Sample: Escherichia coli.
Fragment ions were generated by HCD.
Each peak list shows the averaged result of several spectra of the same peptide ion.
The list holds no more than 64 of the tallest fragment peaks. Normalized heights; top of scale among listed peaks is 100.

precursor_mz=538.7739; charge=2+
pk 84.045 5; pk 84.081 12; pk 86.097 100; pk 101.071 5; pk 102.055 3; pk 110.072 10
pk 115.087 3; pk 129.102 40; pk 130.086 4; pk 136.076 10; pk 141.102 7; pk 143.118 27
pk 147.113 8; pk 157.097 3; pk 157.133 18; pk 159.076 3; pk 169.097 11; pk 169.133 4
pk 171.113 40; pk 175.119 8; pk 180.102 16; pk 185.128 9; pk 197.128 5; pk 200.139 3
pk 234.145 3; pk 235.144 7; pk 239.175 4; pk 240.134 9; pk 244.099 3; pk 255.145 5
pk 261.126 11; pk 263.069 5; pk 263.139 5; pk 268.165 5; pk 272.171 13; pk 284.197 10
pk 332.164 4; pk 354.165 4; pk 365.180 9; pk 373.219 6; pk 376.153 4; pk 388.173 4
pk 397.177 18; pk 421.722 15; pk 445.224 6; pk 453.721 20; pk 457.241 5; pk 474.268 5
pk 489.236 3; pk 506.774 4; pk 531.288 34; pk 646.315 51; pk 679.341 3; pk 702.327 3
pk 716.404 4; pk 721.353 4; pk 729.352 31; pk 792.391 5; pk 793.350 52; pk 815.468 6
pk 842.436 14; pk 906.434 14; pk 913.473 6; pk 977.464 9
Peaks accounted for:
175.119,y(1)
272.171,y(2)
373.219,y(3)
474.268,y(4)
531.288,y(5)
646.315,y(6)
793.350,y(7)
397.177,y(7)(2+)
906.434,y(8)
453.721,y(8)(2+)
977.464,y(9)
489.236,y(9)(2+)
171.113,b(2)
284.197,b(3)
255.145,y(2)-NH3
457.241,y(4)-NH3
729.352,y(7)-CH4SO
365.180,y(7)-CH4SO(2+)
388.173,y(7)-H2O(2+)
842.436,y(8)-CH4SO
421.722,y(8)-CH4SO(2+)
913.473,y(9)-CH4SO
143.118,a(2)
506.774,prec-CH4SO(2+)
157.133,internal AI-CO
159.076,internal GT
185.128,internal AI
261.126,internal IM[Oxidation]
263.069,internal M[Oxidation]D
332.164,internal AIM[Oxidation]
376.153,internal IM[Oxidation]D
86.097,imm L/I
Suggested sequence: VAIM[Oxidation]DGTTPR
ID confidence: almost certain, 99%
Formula: C44H77N13O16S; Calculated monoisotopic mass: 1075.5332 Da; Matched intensity: 71%; From protein: Chaperone protein DnaK (dnaK, P0A6Y8); Location: 16-25; Organism: Escherichia coli; Residues whose order the peaks leave open: none